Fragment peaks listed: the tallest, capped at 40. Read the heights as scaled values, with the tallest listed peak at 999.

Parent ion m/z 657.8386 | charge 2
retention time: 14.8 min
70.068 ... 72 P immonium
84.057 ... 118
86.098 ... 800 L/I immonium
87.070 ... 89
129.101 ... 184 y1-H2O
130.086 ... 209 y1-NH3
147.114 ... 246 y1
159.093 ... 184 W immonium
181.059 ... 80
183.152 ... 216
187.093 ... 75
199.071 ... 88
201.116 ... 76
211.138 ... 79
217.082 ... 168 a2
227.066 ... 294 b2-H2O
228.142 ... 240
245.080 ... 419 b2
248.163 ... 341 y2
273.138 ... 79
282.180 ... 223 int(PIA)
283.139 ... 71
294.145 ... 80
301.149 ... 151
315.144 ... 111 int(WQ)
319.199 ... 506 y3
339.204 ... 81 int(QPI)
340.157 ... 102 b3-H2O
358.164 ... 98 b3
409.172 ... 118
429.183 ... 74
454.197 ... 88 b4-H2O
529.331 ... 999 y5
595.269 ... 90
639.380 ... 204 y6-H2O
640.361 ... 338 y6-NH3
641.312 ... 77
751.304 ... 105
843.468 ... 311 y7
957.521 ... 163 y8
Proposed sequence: EDLNWQPIATK
Certainty: 0.99
Could also be: -
Modifications: none
Elemental formula: C59H91N15O19
Bond coverage: 7 of 10
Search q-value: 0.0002
Precursor neutral mass: 1313.663 Da

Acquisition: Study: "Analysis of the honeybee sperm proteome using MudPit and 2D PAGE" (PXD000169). Species: Apis mellifera. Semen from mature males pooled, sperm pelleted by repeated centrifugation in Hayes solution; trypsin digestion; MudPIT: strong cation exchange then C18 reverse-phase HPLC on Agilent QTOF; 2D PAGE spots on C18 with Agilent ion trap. The sample: material: sperm; time: adult male, 2-3 weeks after emergence; method: MudPIT, strong cation exchange then C18, Agilent QTOF. Digested with trypsin.